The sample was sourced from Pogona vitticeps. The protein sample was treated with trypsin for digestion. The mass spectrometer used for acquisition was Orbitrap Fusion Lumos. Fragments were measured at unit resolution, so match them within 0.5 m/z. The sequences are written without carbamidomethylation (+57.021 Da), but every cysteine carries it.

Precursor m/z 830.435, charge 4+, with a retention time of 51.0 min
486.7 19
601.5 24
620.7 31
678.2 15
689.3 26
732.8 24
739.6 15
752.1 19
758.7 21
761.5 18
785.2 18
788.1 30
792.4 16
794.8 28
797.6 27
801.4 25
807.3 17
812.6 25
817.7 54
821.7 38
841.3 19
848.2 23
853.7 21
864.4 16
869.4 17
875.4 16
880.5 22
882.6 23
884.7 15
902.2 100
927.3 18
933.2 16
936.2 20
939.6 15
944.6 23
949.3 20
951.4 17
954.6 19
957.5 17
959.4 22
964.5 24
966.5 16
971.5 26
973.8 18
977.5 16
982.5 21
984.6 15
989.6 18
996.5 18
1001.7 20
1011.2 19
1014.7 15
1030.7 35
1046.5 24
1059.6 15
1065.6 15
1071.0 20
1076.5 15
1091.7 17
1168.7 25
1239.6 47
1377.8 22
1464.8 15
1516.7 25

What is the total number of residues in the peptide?
31 residues in total.

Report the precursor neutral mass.
The value is 3317.711 Da, the product of (m/z − 1.00728) and 4.

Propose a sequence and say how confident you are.
YSSNVRAPPPVAYNPIQSPSYPLAATKSQSK, near certain, 99%

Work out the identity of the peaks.
1030.7 [y10], 1377.8 [y13], 1464.8 [y14], 853.7 [y16++], 902.2 [y17++], 875.4 [b8], 486.7 [b9++], 1168.7 [b11], 1239.6 [b12], 620.7 [b12++], 1516.7 [b14], 971.5 [b18++], 1011.2 [b19-H2O++]

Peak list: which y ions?
y10, y13, y14, y16 and y17.